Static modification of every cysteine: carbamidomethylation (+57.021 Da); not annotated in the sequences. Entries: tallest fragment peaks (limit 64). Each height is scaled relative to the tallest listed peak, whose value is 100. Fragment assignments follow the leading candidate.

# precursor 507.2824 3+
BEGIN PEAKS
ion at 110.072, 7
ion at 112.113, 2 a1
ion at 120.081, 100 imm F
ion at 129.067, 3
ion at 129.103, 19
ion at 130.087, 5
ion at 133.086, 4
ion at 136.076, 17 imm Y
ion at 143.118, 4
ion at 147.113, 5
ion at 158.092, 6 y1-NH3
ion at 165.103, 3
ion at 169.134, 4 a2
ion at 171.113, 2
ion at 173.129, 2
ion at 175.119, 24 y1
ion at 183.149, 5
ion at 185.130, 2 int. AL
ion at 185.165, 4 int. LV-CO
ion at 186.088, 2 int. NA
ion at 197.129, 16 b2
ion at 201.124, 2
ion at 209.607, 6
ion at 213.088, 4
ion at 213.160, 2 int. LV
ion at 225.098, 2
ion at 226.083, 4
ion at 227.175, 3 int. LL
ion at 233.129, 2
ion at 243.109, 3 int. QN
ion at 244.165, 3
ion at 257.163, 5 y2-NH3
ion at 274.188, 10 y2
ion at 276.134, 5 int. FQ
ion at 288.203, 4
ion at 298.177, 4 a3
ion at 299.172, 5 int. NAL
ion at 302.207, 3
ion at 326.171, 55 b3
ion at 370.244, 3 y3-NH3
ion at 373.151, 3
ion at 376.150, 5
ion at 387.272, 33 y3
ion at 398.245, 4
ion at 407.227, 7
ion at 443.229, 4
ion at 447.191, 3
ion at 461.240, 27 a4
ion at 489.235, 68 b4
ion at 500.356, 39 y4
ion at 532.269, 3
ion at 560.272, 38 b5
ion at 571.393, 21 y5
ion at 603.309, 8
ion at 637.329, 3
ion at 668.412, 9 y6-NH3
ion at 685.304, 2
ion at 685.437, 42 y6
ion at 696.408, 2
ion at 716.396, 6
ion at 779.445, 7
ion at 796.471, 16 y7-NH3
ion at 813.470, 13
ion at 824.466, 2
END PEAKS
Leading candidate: [+26.0157]-LGEYAFQNALLVR
Confidence: fairly confident
Mods: an acetaldehyde adduct on the N-terminus
Intensity explained: 78%
Cleavages seen: 10 of 12
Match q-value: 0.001
Observed mass: 1518.825 Da

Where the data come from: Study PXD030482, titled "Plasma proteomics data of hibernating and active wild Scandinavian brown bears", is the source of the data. Material from Ursus arctos arctos was analysed. The sample: material: blood plasma (EDTA); extract: 50K MWCO filter permeate. Digested with trypsin. Which instrument and fragmentation? Q Exactive HF and HCD.